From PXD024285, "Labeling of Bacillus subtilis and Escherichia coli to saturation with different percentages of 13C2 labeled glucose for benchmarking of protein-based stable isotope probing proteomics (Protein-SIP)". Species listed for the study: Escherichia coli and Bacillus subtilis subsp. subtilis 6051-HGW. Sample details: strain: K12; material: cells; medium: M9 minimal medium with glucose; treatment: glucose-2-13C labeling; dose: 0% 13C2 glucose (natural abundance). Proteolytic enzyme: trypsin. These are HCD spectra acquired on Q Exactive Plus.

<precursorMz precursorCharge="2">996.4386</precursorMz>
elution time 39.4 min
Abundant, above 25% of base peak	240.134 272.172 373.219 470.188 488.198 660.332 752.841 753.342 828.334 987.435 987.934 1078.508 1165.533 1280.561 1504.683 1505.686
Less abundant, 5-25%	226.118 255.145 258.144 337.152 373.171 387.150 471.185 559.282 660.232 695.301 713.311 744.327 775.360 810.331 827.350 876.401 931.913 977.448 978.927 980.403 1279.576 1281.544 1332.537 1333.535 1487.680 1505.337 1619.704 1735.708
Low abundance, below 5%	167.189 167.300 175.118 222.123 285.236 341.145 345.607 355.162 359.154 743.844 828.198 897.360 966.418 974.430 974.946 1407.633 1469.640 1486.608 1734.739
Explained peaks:
175.118	y(1)
272.172	y(2)
373.219	y(3)
559.282	y(5)
660.332	y(6)
775.360	y(7)
876.401	y(8)
977.448	y(9)
1078.508	y(10)
1165.533	y(11)
1279.576	y(12)
1407.633	y(13)
1504.683	y(14)
752.841	y(14) 2+
1619.704	y(15)
1734.739	y(16)
931.913	y(17) 2+
258.144	b(2)
373.171	b(3)
488.198	b(4)
713.311	b(6)
827.350	b(7)
1332.537	b(12)
810.331	b(15) 2+
255.145	y(2)-NH3
743.844	y(14)-H2O 2+
744.327	y(14)-NH3 2+
240.134	b(2)-H2O
355.162	b(3)-H2O
470.188	b(4)-H2O
695.301	b(6)-H2O
897.360	b(8)-NH3
987.435	prec-H2O 2+
987.934	prec-NH3 2+
226.118	internal PQ
341.145	internal DPQ
359.154	internal KDD
753.342	y(14) 2+ M+1
1505.686	y(14) M+1
Rank 1: EKDDPQNSTTTDTGETPR, 99%
Modifications: none; Chemical formula: C78H126N24O37; Theoretical neutral mass: 1990.8716 Da; Error: -4.5 ppm; Bonds covered: 16 of 17; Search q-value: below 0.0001